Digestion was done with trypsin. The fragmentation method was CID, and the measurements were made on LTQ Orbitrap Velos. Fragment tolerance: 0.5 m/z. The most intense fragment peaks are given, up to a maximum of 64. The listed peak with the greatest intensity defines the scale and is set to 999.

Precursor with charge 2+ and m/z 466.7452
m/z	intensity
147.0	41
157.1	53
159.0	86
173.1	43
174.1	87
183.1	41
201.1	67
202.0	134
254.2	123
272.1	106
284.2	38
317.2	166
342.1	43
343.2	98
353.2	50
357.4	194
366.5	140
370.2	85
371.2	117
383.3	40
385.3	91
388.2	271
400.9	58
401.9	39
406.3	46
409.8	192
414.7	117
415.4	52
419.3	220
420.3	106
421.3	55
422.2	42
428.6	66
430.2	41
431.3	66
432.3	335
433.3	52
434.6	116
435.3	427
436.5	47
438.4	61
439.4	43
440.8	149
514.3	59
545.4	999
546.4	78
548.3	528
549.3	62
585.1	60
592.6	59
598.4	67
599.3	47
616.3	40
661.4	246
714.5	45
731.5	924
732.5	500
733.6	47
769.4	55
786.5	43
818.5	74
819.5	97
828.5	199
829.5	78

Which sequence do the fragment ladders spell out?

The precursor appears at m/z 466.7452 with charge 2+; its neutral mass is 931.476 Da.

In the y series, reading runs from the C-terminus and begins at water plus a proton (19.018):
y1 147.0: +128.0 = K/Q
y3 317.2: +170.2 = possibly A + V, or G + L/I
y4 432.3: +115.1 = D
y5 545.4: +113.1 = L/I
y6 731.5: +186.1 = W
y7 818.5: +87.0 = S
Intact peptide (MH+) less the final y ion: 114.0 = N

b series, N-terminal end first, starting from the mass of a proton (1.007):
b2 202.0: +201.0 = possibly N + S
b3 388.2: +186.2 = W
b5 616.3: +228.1 = possibly D + L/I, or E + V, or M + P, or N + N
b7 786.5: +170.2 = possibly A + V, or G + L/I
Final b -> MH+ less water: 128.0 = K/Q

These singly charged ions give only part of the sequence: NSWLD[gap 170.2](K/Q). I and L are not distinguished.

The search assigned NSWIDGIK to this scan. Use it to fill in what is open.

170.2 Da is GI, whose residues add up to 170.106.
Total: 931.476 Da calculated, 931.476 Da from the precursor.

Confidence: 99%
Peak annotations:
  147.0 y1
  159.0 imm W
  174.1 a2
  202.0 b2
  317.2 y3
  357.4 y6-H2O 2+
  366.5 y6 2+
  370.2 b3-H2O
  371.2 b3-NH3
  388.2 b3
  409.8 y7 2+
  432.3 y4
  433.3 y4 13C
  545.4 y5
  546.4 y5 13C
  616.3 b5
  714.5 y6-NH3
  731.5 y6
  732.5 y6 13C
  769.4 b7-NH3
  786.5 b7
  818.5 y7